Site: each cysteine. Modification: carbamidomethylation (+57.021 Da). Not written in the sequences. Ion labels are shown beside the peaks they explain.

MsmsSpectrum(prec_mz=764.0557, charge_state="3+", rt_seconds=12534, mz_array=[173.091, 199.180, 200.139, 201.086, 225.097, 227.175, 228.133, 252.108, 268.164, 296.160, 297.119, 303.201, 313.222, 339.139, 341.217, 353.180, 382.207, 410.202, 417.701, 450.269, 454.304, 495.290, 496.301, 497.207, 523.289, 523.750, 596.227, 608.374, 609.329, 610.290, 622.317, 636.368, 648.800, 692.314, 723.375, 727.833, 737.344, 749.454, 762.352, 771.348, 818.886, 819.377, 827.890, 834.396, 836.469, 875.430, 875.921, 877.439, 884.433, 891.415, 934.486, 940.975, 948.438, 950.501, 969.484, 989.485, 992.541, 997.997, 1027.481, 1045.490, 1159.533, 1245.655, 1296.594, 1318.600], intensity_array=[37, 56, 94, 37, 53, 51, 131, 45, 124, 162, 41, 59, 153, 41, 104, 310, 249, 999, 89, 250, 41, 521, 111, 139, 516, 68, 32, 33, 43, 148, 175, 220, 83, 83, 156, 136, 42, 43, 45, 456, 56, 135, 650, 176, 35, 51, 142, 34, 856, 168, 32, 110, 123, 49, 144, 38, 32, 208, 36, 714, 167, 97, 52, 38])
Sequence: no reliable match
Measured neutral mass: 2289.145 Da

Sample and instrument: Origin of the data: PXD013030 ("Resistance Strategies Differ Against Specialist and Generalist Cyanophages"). Sample details: organism: Synechococcus; treatment: cyanophage infection. The proteins were cleaved with trypsin. Instrument: Q Exactive, HCD.